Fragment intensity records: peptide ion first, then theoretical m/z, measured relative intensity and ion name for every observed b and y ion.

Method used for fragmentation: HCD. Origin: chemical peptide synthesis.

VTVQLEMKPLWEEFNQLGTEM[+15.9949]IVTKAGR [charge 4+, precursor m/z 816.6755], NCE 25
175.12	76	y1
201.12	756	b2
303.18	114	y3
428.25	368	b4
431.27	72	y4
446.26	73	y8++
532.32	206	y5
541.33	147	b5
561.30	170	y10++
589.81	820	y11++
631.39	149	y6
646.36	543	y12++
670.38	146	b6
710.38	326	y13++
727.89	72	b12++
767.41	557	y14++
779.06	288	y20+++
792.41	190	b13++
801.42	180	b7
821.76	186	y21+++
840.94	461	y15++
905.46	453	y16++
908.46	710	y23+++
946.15	999	y24+++
969.98	355	y17++
987.00	104	b16++
988.84	704	y25+++
1021.86	479	y26+++
1043.54	108	b17++
1055.54	241	y27+++
1063.02	324	y18++
1119.56	173	y19++
1122.57	83	b19++
1139.65	138	b10
1168.09	719	y20++
1178.62	258	y11
1291.70	83	y12

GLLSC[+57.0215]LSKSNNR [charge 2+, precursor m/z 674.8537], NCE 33
171.11	381	b2
175.12	241	y1
284.20	248	b3
371.23	200	b4
403.20	84	y3
489.74	290	y8++
490.24	601	y4
531.26	106	b5
533.26	727	y9++
589.80	744	y10++
618.33	251	y5
705.36	965	y6
818.45	516	y7
946.50	97	b9
978.48	501	y8
1065.51	999	y9
1174.59	88	b11
1178.59	252	y10

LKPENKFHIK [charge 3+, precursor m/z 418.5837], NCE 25
147.11	76	y1
242.19	71	b2
260.20	25	y2
393.73	26	y6++
458.26	31	y7++
497.78	58	b8++
506.78	999	y8++
570.83	76	y9++
786.46	29	y6

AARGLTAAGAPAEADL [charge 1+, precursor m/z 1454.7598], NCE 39
143.08	179	b2
247.13	183	y2
299.18	655	b3
356.20	176	b4
615.30	746	y6
769.43	215	b9
840.47	195	b10
1137.60	509	b13
1323.67	999	b15

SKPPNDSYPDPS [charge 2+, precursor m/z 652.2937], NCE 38
203.10	999	y2
216.13	89	b2
313.19	10	b3
318.13	42	y3
320.16	2	b6++
363.67	2	b7++
415.18	38	y4
524.28	5	b5
578.25	11	y5
639.31	10	b6
726.34	19	b7
889.41	51	b8
986.46	2	b9
1088.45	20	y10
1101.48	38	b10

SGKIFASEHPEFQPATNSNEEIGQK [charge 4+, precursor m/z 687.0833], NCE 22
147.11	43	y1
273.16	23	b3
275.17	11	y2
332.19	142	y3
386.24	25	b4
409.21	17	y7++
444.22	14	b12+++
445.28	69	y4
452.72	55	y8++
479.24	23	b9++
486.91	243	b13+++
509.74	70	y9++
519.26	83	b14+++
542.94	109	b15+++
560.27	91	y10++
574.32	88	y5
576.62	194	b16+++
592.29	15	b11++
614.63	28	b17+++
643.64	169	b18+++
644.31	217	y12++
665.82	97	b12++
681.66	85	b19+++
703.36	110	y6
724.67	83	b20+++
729.85	999	b13++
767.69	20	b21+++
778.38	18	b14++
813.90	290	b15++
817.41	151	y7
864.42	110	b16++
904.44	133	y8
921.44	42	b17++
957.48	22	b9
964.96	27	b18++
1018.48	132	y9
1119.53	177	y10
1151.02	20	b21++